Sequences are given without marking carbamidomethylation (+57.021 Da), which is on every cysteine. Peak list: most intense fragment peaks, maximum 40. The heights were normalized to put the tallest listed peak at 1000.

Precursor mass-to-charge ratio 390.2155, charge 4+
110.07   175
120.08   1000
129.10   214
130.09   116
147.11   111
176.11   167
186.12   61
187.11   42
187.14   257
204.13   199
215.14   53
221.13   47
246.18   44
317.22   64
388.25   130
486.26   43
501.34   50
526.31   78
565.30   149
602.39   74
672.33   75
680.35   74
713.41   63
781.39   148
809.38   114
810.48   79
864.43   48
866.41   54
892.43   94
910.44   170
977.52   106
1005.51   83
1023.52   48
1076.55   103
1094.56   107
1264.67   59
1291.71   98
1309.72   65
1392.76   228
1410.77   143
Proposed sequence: FTLRDEGHTIAIGK [very high]
Mods: none
Mass error: +1.2 ppm
Bonds covered: 8 of 13
Measured neutral mass: 1556.833 Da
Order not fixed by the main ion series: L3-H8
Matched peaks: imm. F at 120.08; internal TL-CO at 187.14; y13-H2O at 1392.76; y1-H2O at 129.10; y2 at 204.13; imm. H at 110.07; y13 at 1410.77; y4 at 388.25; y1-NH3 at 130.09; y1 at 147.11; y12-H2O at 1291.71; y6 at 602.39; y12 at 1309.72; y3 at 317.22; y2-H2O at 186.12; internal TL at 215.14; y5 at 501.34; a2 at 221.13; internal TLRD at 486.26; y2-NH3 at 187.11

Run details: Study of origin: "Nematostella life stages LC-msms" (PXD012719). Species of origin: Nematostella vectensis. The proteins underwent trypsin digestion. Instrument | Q Exactive. These are deconvoluted peaks, so an ion of higher charge, the precursor included, can appear at its 1+ m/z.